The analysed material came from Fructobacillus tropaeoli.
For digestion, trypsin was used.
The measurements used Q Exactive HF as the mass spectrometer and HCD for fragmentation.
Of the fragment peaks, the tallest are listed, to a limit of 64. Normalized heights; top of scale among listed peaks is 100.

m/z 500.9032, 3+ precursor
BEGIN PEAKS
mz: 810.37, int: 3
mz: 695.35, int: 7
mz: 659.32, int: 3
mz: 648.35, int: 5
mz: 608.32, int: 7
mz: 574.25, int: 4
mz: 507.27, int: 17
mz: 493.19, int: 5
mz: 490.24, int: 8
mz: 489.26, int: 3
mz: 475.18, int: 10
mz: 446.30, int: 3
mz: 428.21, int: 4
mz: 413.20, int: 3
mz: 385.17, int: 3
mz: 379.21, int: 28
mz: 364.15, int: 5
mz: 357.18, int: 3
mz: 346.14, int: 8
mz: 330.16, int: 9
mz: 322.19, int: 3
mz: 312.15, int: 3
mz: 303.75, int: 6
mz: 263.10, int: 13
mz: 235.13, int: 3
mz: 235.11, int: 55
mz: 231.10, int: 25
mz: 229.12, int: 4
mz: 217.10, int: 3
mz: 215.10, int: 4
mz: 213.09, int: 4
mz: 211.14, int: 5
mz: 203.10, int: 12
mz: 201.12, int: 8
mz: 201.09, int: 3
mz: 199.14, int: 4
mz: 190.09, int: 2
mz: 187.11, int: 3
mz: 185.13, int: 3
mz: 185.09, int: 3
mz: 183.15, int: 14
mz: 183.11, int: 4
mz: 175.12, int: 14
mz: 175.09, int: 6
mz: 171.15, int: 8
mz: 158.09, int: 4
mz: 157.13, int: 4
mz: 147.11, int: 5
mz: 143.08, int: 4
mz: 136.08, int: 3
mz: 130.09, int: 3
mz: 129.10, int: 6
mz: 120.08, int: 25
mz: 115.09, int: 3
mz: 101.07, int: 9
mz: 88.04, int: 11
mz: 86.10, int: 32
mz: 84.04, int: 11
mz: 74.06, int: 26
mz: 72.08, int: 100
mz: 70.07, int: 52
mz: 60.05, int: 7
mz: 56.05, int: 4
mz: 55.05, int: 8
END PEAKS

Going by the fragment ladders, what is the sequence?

Neutral precursor mass: 1499.688 Da, from m/z 500.9032 at charge 3+.

Reading the y ions from the C-terminus, with water plus a proton (19.018) as the start:
y1 175.12: +156.10 = R
y2 322.19: +147.07 = F
y3 379.21: +57.02 = G
y4 507.27: +128.06 = Q
y5 608.32: +101.05 = T
y6 695.35: +87.03 = S
y7 810.37: +115.02 = D
Interval from the last y ion to the full peptide (MH+): 690.33 = a gap of unknown composition

b series, read from the N-terminus, beginning at a proton (1.007):
b2 263.10: +262.09 = a gap consistent with D + F, or M + M
b3 364.15: +101.05 = T
b4 493.19: +129.04 = E

Joining the ladders at b 493.19 and y 810.37: 198.14 = tentatively V + V

The steps fix <262.09>TE<198.14>DSTQGFR, where a mass stands for residues that they leave open.

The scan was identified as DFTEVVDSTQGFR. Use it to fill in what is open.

DF accounts for the 262.09 gap (calc. 262.095).
VV accounts for the 198.14 gap (calc. 198.137).
Total: 1499.689 Da calculated, 1499.688 Da from the precursor.

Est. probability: 99%
Peak labels: 60.05 [imm S], 72.08 [imm V], 74.06 [imm T], 84.04 [imm E-18], 88.04 [a1], 101.07 [imm Q], 120.08 [imm F], 158.09 [y1-17], 171.15 [int. VV-28], 175.12 [y1], 187.11 [int. VD-28], 199.14 [int. VV], 201.12 [int. EV-28], 203.10 [int. TE-28], 213.09 [int. TE-18], 215.10 [int. VD], 229.12 [int. EV], 231.10 [int. TE], 235.11 [a2], 263.10 [b2], 312.15 [int. TEV-18], 322.19 [y2], 330.16 [int. TEV], 346.14 [b3-18], 364.15 [b3], 379.21 [y3], 475.18 [b4-18], 489.26 [y4-18], 490.24 [y4-17], 493.19 [b4], 507.27 [y4], 574.25 [b5-18], 608.32 [y5], 695.35 [y6], 810.37 [y7]